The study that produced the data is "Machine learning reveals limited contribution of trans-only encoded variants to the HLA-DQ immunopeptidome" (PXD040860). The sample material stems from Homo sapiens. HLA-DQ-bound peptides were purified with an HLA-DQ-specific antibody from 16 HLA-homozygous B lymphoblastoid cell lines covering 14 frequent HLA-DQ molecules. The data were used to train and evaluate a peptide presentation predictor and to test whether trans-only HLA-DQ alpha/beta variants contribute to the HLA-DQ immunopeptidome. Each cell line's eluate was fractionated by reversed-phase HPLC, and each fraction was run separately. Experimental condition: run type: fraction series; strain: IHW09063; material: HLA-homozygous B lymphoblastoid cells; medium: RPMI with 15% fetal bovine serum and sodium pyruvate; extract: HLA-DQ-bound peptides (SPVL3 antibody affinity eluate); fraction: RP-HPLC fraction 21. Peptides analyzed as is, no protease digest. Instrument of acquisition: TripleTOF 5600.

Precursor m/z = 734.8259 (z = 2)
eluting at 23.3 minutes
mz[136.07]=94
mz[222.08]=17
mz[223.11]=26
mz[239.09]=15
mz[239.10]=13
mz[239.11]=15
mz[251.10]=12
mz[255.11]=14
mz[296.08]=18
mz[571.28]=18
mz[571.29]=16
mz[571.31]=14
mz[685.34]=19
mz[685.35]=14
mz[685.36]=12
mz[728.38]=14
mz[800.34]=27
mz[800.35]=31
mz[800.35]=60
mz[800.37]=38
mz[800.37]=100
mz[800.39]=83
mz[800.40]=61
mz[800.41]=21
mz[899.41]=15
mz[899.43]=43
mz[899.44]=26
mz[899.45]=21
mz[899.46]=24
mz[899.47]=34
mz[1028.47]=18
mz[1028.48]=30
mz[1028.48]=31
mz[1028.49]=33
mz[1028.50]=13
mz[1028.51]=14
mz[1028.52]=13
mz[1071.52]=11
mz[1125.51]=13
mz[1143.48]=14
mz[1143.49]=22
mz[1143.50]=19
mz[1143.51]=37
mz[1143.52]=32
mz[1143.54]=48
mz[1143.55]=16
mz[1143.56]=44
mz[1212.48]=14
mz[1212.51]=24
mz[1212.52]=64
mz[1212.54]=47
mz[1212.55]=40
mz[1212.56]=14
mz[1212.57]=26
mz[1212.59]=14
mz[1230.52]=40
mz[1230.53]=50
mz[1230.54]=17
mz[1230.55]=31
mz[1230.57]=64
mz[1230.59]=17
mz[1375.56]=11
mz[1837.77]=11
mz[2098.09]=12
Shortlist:
  DRWINDVEDSYG - 99%
Elemental formula: C63H89N17O24
Mass error: +7.2 ppm
Matched intensity: 21%
Bonds covered: 7 of 11
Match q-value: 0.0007
Protein match: Sodium/potassium-transporting ATPase subunit alpha-1 (ATP1A1, P05023)
Location: 892-903
Fragment matches:
136.07 → imm Y
1212.52 → b10-H2O
800.37 → b6
1028.48 → b8
899.44 → b7
685.34 → b5
1143.50 → b9
1230.54 → b10
571.29 → b4
255.11 → b2-NH3
239.10 → y2
1125.51 → b9-H2O
1375.56 → b11-H2O